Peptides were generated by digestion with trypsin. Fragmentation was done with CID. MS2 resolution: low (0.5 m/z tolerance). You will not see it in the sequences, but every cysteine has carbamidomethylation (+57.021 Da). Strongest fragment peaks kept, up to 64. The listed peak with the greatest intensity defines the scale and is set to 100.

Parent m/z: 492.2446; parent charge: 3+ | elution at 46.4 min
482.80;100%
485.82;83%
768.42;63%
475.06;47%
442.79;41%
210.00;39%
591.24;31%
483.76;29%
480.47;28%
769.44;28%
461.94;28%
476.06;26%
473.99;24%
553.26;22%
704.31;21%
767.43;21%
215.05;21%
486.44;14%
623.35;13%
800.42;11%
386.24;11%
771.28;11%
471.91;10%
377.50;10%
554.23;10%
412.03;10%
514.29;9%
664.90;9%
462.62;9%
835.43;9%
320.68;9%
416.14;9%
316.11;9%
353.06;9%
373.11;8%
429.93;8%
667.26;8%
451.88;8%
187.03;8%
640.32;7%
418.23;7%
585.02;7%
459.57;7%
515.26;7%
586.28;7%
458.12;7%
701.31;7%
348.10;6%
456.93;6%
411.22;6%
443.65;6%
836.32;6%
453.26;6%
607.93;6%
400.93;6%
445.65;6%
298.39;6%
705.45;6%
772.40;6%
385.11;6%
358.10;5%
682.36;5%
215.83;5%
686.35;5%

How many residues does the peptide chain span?
It contains 13 residues.

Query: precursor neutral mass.
1473.712 Da, the result of (m/z minus 1.00728) times 3.

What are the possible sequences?
1) DRPAISMIEDAEK (prob. 99%)

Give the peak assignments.
- 320.68: b6++
- 386.24: b7++
- 418.23: y7++
- 442.79: b8++
- 461.94: y8++
- 486.44: prec-H2O+++
- 553.26: b5
- 554.23: b5 iso1
- 591.24: y5
- 640.32: b6
- 664.90: b12++
- 704.31: y6
- 705.45: y6 iso1
- 771.28: b7
- 772.40: b7 iso1
- 835.43: y7
- 836.32: y7 iso1

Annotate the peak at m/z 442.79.
It is b8++ at m/z 442.79: the first 8 residues (DRPAISMI), charge 2+.

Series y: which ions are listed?
y5, y6, y7 and y8.

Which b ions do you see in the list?
b5, b6, b7, b8 and b12.

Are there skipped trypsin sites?
No missed sites.